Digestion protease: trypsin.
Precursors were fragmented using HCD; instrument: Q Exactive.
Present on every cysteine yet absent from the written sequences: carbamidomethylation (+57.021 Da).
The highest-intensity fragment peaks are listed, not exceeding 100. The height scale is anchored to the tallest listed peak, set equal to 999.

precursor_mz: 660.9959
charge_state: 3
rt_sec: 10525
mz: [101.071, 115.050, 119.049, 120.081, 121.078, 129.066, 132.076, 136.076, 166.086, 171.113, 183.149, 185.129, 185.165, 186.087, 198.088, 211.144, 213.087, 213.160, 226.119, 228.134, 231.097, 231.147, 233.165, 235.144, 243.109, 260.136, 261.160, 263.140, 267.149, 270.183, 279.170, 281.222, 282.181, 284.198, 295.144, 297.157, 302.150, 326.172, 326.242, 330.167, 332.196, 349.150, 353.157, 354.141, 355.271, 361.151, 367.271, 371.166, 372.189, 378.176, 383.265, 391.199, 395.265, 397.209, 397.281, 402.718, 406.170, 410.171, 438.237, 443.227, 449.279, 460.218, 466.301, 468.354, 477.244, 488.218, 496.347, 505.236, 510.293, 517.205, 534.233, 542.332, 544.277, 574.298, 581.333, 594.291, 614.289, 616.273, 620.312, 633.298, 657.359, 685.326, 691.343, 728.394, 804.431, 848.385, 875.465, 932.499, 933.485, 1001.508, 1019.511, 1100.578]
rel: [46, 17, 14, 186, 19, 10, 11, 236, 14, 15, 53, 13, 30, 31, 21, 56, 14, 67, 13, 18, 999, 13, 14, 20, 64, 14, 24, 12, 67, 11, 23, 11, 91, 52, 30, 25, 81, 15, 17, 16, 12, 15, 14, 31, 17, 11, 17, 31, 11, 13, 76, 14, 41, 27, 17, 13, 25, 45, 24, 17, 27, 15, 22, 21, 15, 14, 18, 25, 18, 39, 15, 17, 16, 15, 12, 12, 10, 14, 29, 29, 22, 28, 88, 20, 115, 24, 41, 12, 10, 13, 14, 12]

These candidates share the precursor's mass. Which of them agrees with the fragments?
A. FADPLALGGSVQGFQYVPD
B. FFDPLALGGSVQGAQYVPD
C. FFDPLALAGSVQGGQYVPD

FFDPLALAGSVQGGQYVPD, candidate C. Ion types: b and y; matched: 4 for A, 7 for B and 10 for C.

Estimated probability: 0.99
Peak labels: 231.097 y2 | 136.076 immonium Y | 120.081 immonium F | 804.431 b7 | 282.181 PLA internal | 691.343 b6 | 267.149 a2 | 243.109 QGG internal | 211.144 PL internal | 183.149 PL-CO internal | 101.071 immonium Q | 410.171 b3 | 875.465 b8 | 395.265 PLAL internal | 186.087 QG internal | 371.166 QGGQ internal | 295.144 b2 | 620.312 b5 | 397.209 DPLA internal | 406.170 GGQY internal | 466.301 PLALA internal | 235.144 YV-CO internal | 228.134 VQ internal | 115.050 GG internal | 330.167 y3 | 349.150 GQY internal | 326.172 DPL internal | 391.199 QYV internal | 213.087 y2-H2O | 1019.511 b10 | 185.129 LA internal | 1001.508 b10-H2O | 1100.578 b11-H2O | 932.499 b9 | 263.140 YV internal | 372.189 GSVQ internal | 129.066 AG internal